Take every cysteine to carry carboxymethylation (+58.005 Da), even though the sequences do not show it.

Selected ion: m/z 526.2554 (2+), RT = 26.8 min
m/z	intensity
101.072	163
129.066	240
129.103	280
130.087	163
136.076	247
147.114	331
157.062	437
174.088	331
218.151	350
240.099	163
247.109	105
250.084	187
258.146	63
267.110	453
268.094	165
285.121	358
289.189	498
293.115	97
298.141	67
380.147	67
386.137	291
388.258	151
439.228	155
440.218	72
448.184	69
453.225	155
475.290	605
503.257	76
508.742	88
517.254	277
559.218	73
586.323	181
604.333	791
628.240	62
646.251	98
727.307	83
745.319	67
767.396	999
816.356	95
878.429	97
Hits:
  [+27.9949]-QQYESVAAK (prob. 0.90)
Theoretical neutral mass: 1050.4982 Da; Matched intensity: 82%; Backbone bonds with an ion: 8 of 8; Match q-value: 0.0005; Measured neutral mass: 1050.496 Da
Fragment assignments:
101.072	163	imm Q
129.066	240	a1
129.103	280	y1-H2O
130.087	163	y1-NH3
136.076	247	imm Y
147.114	331	y1
157.062	437	b1
174.088	331	?
218.151	350	y2
240.099	163	?
247.109	105	?
250.084	187	?
258.146	63	int. SVA
267.110	453	b2-H2O
268.094	165	b2-NH3
285.121	358	b2
289.189	498	y3
293.115	97	int. YE
298.141	67	?
380.147	67	int. YES
386.137	291	?
388.258	151	y4
439.228	155	y8-H2O++
440.218	72	?
448.184	69	b3
453.225	155	?
475.290	605	y5
503.257	76	?
508.742	88	?
517.254	277	parent-H2O++
559.218	73	b4-H2O
586.323	181	y6-H2O
604.333	791	y6
628.240	62	?
646.251	98	b5-H2O
727.307	83	?
745.319	67	b6-H2O
767.396	999	y7
816.356	95	b7-H2O
878.429	97	y8-NH3

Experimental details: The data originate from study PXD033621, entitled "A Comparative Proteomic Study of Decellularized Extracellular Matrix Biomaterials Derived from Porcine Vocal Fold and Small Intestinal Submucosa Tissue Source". The sample originates from Sus scrofa. Recorded for this sample: material: vocal fold; treatment: decellularized. Digestion was done with trypsin. MS instrument: Orbitrap Fusion.